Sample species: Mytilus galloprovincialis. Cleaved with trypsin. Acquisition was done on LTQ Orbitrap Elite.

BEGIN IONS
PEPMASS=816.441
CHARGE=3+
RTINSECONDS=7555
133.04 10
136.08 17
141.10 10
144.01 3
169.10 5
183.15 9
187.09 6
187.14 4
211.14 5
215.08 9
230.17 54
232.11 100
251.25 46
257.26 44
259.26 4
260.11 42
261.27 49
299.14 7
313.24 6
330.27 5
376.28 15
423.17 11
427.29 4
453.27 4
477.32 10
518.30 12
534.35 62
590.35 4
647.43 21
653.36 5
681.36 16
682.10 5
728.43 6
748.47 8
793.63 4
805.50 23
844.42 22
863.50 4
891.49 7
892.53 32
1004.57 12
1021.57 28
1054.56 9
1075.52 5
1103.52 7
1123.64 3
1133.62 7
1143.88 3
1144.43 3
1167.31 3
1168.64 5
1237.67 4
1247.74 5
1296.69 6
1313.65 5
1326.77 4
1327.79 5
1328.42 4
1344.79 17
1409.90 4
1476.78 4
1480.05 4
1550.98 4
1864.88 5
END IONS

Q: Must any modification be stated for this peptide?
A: Yes, specifically carbamidomethylation on C1, carbamidomethylation on C5, a TMT 6/10/11-plex tag on K6 and a TMT 6/10/11-plex tag on K17.

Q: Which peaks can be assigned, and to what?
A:
376.28	y(1)
477.32	y(2)
534.35	y(3)
647.43	y(4)
748.47	y(5)
805.50	y(6)
892.53	y(7)
1021.57	y(8)
1247.74	y(10)
1344.79	y(11)
260.11	b(2)
423.17	b(3)
1103.52	b(6)
1313.65	b(8)
1326.77	y(11)-H2O
1004.57	y(14)-NH3^2
133.04	a(1)
232.11	a(2)
1075.52	a(6)
183.15	int. PL-CO
211.14	int. PL
453.27	int. PLLE
518.30	int. C[Carbamidomethyl]K[TMT6plex]
681.36	int. YC[Carbamidomethyl]K[TMT6plex]
728.43	int. C[Carbamidomethyl]K[TMT6plex]PL
844.42	int. YYC[Carbamidomethyl]K[TMT6plex]
136.08	Imm-Y
230.17	cleaved tag

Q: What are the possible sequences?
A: C[Carbamidomethyl]VYYC[Carbamidomethyl]K[TMT6plex]PLLESGTLGTK[TMT6plex]
Chance of being right: 99%
Other contenders: none

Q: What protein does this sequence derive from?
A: E1 ubiquitin-activating enzyme (MGAL_10B049942, A0A8B6GA17), residues 577 to 593.

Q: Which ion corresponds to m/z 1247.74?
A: m/z 1247.74: y(10), the last 10 residues (LLESGTLGTK), charge 1+.

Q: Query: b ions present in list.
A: b2, b3, b6 and b8.

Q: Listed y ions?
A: y1, y2, y3, y4, y5, y6, y7, y8, y10 and y11.